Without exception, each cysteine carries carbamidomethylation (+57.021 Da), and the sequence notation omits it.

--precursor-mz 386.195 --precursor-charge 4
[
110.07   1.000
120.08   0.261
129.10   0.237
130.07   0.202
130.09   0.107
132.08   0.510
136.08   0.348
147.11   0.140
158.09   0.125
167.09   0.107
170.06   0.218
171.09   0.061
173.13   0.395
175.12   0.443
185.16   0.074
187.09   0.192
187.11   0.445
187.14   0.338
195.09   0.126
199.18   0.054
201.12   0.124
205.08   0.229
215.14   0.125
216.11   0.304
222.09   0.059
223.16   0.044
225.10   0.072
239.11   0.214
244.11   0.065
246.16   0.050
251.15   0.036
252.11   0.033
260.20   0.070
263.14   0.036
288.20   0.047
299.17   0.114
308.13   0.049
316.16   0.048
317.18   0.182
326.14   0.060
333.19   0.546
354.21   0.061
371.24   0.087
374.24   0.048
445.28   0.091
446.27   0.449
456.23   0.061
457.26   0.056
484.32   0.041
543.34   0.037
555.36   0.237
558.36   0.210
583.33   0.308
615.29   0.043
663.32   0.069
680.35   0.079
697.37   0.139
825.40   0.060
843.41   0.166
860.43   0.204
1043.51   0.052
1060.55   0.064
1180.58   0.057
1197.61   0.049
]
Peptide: GWTHSIYNHISAR (confidence 99%)
Modifications: none
Molecular formula: C69H100N22O19
Explained intensity: 52%
Precursor neutral mass: 1540.751 Da
Stretches of unproven order: G1-W2, S5-I6
Annotated peaks:
ion	m/z
immonium H	110.07
immonium Y	136.08
y1-NH3	158.09
internal-SI-CO	173.13
y1	175.12
internal-SI	201.12
a2	216.11
internal-HI-CO	223.16
internal-HS	225.10
internal-TH	239.11
b2	244.11
y2	246.16
internal-HI	251.15
internal-NH	252.11
internal-THS-H2O	308.13
y3-NH3	316.16
internal-THS	326.14
y3	333.19
y4	446.27
y5	583.33
y6-NH3	680.35
y6	697.37
y7-NH3	843.41
y7	860.43
y9	1060.55
y10-NH3	1180.58
y10	1197.61

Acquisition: Biological source: Schistosoma mansoni. The sample: material: male posterior third (back end); time: adult, 45 days after mouse infection; sex: male. Proteins were subjected to digestion with trypsin.